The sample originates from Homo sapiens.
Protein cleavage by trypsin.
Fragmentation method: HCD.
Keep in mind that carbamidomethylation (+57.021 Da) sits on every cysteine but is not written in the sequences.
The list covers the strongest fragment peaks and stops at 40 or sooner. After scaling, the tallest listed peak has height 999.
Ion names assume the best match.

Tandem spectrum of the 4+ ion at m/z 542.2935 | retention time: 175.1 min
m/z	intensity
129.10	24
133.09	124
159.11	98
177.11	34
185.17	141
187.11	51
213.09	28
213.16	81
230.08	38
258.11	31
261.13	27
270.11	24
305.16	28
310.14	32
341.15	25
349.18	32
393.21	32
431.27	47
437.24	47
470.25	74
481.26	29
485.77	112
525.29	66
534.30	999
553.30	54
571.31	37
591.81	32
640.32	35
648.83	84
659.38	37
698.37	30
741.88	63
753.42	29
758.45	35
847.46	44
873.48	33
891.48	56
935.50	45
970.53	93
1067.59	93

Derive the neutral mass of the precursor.
2165.145 Da, i.e. (m/z − 1.00728) × 4.

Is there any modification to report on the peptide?
None to report.

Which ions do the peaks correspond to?
431.27 y3 | 659.38 y5 | 758.45 y6 | 873.48 y7 | 437.24 y7^2+ | 970.53 y8 | 485.77 y8^2+ | 1067.59 y9 | 534.30 y9^2+ | 591.81 y10^2+ | 648.83 y11^2+ | 698.37 y12^2+ | 741.88 y13^2+ | 213.16 b2 | 571.31 b6 | 129.10 y1-H2O | 525.29 y9-H2O^2+ | 640.32 y11-NH3^2+ | 553.30 b6-H2O | 753.42 b8-H2O | 185.17 a2 | 159.11 SV-CO internal | 187.11 SV internal | 213.09 DP internal | 230.08 ND internal | 258.11 AGE internal | 310.14 DPP internal

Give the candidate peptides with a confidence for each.
VLAGETLSVNDPPDVLDRQK
Confidence in the match: 99%
Next best: none found

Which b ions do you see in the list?
b2 and b6.